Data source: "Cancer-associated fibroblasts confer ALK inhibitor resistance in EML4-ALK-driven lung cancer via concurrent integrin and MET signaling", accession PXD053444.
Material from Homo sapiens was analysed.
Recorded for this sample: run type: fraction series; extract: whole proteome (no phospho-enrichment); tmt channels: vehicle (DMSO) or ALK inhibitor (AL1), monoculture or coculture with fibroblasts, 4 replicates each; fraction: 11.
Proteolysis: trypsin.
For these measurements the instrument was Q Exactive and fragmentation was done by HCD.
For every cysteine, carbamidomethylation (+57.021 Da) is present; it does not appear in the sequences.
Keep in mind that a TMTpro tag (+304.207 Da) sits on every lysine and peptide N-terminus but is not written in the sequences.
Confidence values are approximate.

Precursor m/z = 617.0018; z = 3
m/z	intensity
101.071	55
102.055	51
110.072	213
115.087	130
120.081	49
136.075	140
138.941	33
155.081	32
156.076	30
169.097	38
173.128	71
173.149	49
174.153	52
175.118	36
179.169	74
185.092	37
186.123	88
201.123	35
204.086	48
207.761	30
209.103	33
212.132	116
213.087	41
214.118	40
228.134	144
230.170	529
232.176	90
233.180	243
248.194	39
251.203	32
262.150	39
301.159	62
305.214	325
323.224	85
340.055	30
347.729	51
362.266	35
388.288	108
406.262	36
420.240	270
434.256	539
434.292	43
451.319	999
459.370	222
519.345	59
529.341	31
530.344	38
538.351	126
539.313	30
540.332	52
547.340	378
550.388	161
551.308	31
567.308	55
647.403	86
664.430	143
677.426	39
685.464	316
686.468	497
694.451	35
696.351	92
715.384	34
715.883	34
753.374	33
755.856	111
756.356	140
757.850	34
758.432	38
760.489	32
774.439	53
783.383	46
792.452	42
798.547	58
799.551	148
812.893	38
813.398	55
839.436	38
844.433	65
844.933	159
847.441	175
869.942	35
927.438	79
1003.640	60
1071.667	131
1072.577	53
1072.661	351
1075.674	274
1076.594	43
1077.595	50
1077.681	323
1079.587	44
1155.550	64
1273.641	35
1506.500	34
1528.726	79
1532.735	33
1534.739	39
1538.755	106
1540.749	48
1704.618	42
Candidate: DFESSGLDRSK (99%)
Modifications: only the fixed ones
Calculated monoisotopic mass: 1847.9874 Da
Explained intensity: 23%
Backbone bonds with an ion: 8 of 10
Source protein: Tubulin-specific chaperone C (TBCC, Q15814)
Measured neutral mass: 1847.984 Da
Interpreted peaks: [(102.055, "imm. E"), (120.081, "imm. F"), (305.214, "intact tag"), (347.729, "y3++"), (420.240, "b1"), (434.292, "y1-NH3"), (451.319, "y1"), (538.351, "y2"), (539.313, "a2"), (567.308, "b2"), (677.426, "y3-NH3"), (694.451, "y3"), (696.351, "b3"), (715.384, "y10++"), (715.883, "y10++ 13C"), (783.383, "b4"), (792.452, "y4-NH3"), (927.438, "b6"), (1155.550, "b8")]